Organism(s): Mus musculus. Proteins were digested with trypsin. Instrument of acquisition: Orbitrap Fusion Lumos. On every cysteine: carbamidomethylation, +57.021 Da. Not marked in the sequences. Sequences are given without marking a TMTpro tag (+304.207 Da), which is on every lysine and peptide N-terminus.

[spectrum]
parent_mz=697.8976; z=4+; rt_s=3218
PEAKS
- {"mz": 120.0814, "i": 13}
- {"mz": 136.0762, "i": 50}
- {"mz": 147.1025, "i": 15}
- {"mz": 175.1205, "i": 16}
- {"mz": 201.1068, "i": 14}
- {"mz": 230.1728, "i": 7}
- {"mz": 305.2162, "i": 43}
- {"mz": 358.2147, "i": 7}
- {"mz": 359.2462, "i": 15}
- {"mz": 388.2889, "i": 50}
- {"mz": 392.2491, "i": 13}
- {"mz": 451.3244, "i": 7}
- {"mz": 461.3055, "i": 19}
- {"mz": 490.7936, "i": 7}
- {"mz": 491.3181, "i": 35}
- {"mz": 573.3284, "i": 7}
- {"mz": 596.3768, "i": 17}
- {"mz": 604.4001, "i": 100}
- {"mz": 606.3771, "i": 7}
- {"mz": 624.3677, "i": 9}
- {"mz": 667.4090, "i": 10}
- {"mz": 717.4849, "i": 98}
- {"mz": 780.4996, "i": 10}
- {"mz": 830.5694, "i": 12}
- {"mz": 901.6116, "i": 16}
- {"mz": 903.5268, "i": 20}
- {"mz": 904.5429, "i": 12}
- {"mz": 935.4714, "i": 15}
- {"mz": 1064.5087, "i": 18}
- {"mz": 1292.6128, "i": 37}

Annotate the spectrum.
  120.0814 imm F
  136.0762 imm Y
  175.1205 y1
  305.2162 whole tag
  359.2462 y3
  392.2491 b1
  491.3181 b2
  596.3768 int(YK)
  604.4001 b3
  717.4849 b4
  780.4996 int(LAYK)
  830.5694 b5
  901.6116 b6
  935.4714 y8
  1064.5087 y9
  1292.6128 y11

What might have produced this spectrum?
{"SVLLLAYKPMEGNFEEIAR": "99%"}